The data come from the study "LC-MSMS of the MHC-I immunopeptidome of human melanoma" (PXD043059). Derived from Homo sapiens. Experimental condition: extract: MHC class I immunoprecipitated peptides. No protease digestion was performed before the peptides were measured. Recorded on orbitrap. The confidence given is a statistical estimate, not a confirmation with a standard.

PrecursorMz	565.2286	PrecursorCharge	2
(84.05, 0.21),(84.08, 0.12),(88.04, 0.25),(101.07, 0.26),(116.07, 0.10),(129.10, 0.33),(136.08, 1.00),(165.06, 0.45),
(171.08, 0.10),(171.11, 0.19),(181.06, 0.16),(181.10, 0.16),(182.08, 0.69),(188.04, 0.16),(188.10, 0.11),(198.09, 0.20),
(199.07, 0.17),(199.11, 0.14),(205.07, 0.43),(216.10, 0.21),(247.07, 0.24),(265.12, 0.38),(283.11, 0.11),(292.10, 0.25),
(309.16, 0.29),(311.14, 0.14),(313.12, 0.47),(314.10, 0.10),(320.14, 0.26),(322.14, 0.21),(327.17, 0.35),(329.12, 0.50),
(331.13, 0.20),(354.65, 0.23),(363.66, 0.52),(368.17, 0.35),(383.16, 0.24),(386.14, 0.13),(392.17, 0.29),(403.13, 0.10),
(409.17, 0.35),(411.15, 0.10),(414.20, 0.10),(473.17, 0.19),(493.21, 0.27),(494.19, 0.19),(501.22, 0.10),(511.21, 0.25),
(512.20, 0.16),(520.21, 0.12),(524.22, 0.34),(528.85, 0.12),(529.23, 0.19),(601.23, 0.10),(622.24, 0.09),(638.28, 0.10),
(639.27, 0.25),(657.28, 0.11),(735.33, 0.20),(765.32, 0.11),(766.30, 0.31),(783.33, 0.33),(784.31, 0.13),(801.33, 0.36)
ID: QSDPTQSGM[Oxidation]Y (near certain, 99%)
Elemental formula: C45H68N12O20S | Backbone bonds with an ion: 7 of 9 | Source protein: HMG box-containing protein 1 (HBP1, O60381) | Protein positions: 66-75 | Taxon: Homo sapiens | Measured neutral mass: 1128.443 Da
Identified fragments:
immonium Q-NH3	84.05
immonium D	88.04
a1	101.07
immonium Y	136.08
int(PT-CO)	171.11
int(PT-H2O)	181.10
y1	182.08
a2	188.10
b2-H2O	198.09
b2-NH3	199.07
int(PT)	199.11
int(GM[Oxidation])	205.07
b2	216.10
y2-CH4SO	265.12
int(SGM[Oxidation])	292.10
int(PTQ-H2O)	309.16
b3-H2O	313.12
b3-NH3	314.10
y3-CH4SO	322.14
int(PTQ)	327.17
y2	329.12
b3	331.13
y3	386.14
y4-CH4SO	409.17
b4-NH3	411.15
int(PTQS)	414.20
y4	473.17
b5-H2O	511.21
b5-NH3	512.20
b5	529.23
y5	601.23
y6-CH4SO	638.28
b6-H2O	639.27
b6	657.28
y7-CH4SO	735.33
b8-H2O	783.33
b8-NH3	784.31
b8	801.33